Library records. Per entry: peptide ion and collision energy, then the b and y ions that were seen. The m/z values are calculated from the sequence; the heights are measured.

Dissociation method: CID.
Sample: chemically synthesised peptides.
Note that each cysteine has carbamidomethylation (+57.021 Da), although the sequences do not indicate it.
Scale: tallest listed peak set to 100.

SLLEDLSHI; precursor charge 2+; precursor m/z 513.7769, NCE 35
```text
201.123	35 <b2>
269.161	12 <y2>
314.207	18 <b3>
356.193	12 <y3>
413.719	47 <y7++>
443.250	18 <b4>
448.230	47 <b8++>
469.277	18 <y4>
470.261	12 <y8++>
584.304	29 <y5>
671.361	6 <b6>
713.346	53 <y6>
826.430	100 <y7>
895.452	18 <b8>
```

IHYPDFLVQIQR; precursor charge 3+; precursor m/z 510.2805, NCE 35
```text
175.119	8 <y1>
208.634	1 <y3++>
251.150	3 <b2>
272.664	10 <y4++>
303.178	26 <y2>
313.650	4 <b5++>
322.198	22 <y5++>
378.740	24 <y6++>
387.184	8 <b6++>
414.214	2 <b3>
416.262	41 <y3>
443.727	45 <b7++>
452.274	4 <y7++>
493.261	100 <b8++>
544.320	82 <y4>
557.290	29 <b9++>
558.314	32 <y9++>
613.832	31 <b10++>
626.293	11 <b5>
639.846	3 <y10++>
643.389	45 <y5>
677.861	39 <b11++>
708.375	6 <y11++>
756.473	9 <y6>
773.362	19 <b6>
886.446	33 <b7>
985.514	7 <b8>
1113.573	2 <b9>
```

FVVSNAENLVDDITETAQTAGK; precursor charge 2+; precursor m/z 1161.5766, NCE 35
```text
376.219	8 <y4>
433.245	1 <b4>
504.278	7 <y5>
567.786	2 <y11++>
575.315	17 <y6>
618.325	4 <b6>
625.299	4 <y12++>
674.833	3 <y13++>
676.362	41 <y7>
731.375	3 <y14++>
747.367	4 <b7>
788.397	5 <y15++>
805.405	24 <y8>
852.918	5 <y16++>
861.410	9 <b8>
888.437	8 <y17++>
906.453	69 <y9>
945.458	5 <y18++>
974.494	29 <b9>
988.974	10 <y19++>
1019.537	19 <y10>
1038.508	21 <y20++>
1073.563	30 <b10>
1088.042	8 <y21++>
1134.564	34 <y11>
1188.589	6 <b11>
1249.591	100 <y12>
1303.616	8 <b12>
1348.659	70 <y13>
1416.701	25 <b13>
1461.743	21 <y14>
1517.748	10 <b14>
1575.786	36 <y15>
1646.791	17 <b15>
1704.829	20 <y16>
1747.839	6 <b16>
1775.866	8 <y17>
1818.876	6 <b17>
1889.909	7 <y18>
1946.934	10 <b18>
1976.941	4 <y19>
```